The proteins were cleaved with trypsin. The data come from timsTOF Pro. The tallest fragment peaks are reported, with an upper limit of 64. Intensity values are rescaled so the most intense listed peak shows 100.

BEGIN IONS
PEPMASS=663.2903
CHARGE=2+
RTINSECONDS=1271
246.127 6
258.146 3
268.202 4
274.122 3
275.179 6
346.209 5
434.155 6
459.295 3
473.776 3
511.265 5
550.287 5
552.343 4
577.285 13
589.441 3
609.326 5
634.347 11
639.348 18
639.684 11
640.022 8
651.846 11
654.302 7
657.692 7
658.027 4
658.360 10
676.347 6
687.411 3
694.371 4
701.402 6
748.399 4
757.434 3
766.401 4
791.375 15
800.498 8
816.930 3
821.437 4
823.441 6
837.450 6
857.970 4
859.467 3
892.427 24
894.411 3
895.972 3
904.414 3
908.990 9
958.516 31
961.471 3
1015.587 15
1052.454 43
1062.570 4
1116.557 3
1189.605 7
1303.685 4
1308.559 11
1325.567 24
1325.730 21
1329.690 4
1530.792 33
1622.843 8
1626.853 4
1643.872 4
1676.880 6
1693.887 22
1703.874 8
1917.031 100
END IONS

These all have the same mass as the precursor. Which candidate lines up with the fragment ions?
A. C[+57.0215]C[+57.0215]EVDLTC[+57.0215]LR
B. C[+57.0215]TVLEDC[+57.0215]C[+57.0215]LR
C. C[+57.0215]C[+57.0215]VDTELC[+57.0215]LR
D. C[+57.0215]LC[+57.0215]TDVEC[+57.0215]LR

Answer: D
Matched ions (b and y): 0 for A, 0 for B, 0 for C and 6 for D.

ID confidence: 99%
Peak annotations: y5 676.347, y6 791.375, y7 892.427, y8 1052.454, b2 274.122, b3 434.155, a2 246.127, prec 1325.567